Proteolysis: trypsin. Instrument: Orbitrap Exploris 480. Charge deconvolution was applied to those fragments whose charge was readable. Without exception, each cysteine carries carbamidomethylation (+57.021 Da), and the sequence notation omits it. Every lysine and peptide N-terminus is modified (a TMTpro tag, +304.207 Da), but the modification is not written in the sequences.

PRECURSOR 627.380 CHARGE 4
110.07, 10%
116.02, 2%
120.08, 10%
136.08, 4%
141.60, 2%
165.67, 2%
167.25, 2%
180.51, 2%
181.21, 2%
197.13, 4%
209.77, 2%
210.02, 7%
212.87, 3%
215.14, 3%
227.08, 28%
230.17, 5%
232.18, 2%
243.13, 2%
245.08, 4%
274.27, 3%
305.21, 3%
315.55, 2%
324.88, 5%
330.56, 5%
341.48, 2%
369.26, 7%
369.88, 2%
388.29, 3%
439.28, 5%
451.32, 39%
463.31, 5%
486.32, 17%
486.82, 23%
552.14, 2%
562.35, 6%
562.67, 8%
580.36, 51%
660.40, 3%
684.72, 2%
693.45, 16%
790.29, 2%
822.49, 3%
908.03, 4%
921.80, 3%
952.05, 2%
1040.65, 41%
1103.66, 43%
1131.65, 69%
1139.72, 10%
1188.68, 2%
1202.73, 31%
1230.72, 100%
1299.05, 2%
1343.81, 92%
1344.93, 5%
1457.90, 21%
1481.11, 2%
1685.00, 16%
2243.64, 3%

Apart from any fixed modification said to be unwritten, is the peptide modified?
No, nothing to report.

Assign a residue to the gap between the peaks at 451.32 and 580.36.
Gap: 129.04 | Match: glutamate (E) | Residue mass: 129.04

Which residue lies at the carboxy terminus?
K (lysine).

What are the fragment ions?
110.07 imm(H), 215.14 internal-EI-CO, 243.13 internal-EI, 245.08 internal-DE, 305.21 cleaved tag, 369.26 b1(2+), 451.32 y1, 486.32 b3(2+), 562.35 y2-H2O, 580.36 y2, 693.45 y3, 822.49 y4, 1103.66 a4, 1131.65 b4, 1202.73 a5, 1230.72 b5, 1343.81 b6, 1685.00 b9

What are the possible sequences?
{"KPHCVLLLDEIEK": "99%"}

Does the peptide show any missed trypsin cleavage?
Zero.

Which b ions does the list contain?
b1, b3, b4, b5, b6 and b9.

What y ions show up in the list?
y1, y2, y3 and y4.